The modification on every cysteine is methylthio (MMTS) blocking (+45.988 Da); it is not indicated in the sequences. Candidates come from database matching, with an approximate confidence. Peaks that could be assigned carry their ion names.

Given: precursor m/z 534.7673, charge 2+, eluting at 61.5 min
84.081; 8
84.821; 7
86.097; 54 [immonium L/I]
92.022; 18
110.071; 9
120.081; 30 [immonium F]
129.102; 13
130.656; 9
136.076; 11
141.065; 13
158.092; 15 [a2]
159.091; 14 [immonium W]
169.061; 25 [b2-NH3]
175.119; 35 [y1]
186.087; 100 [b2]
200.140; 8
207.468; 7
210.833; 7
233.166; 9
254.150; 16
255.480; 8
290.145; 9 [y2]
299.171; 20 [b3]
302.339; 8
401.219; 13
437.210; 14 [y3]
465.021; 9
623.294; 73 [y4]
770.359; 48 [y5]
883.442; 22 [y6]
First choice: ANLFWFDR [very high]
Mods: none | Precursor error: +1.1 ppm | Explained intensity: 73% | Bond coverage: 6 of 7 | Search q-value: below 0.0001 | Measured neutral mass: 1067.520 Da | Stretches of unproven order: A1-N2

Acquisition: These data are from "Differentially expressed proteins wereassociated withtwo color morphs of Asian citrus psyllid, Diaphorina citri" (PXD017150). The sample under study is from Diaphorina citri. Digestion of the proteins employed trypsin. These spectra were measured on Q Exactive.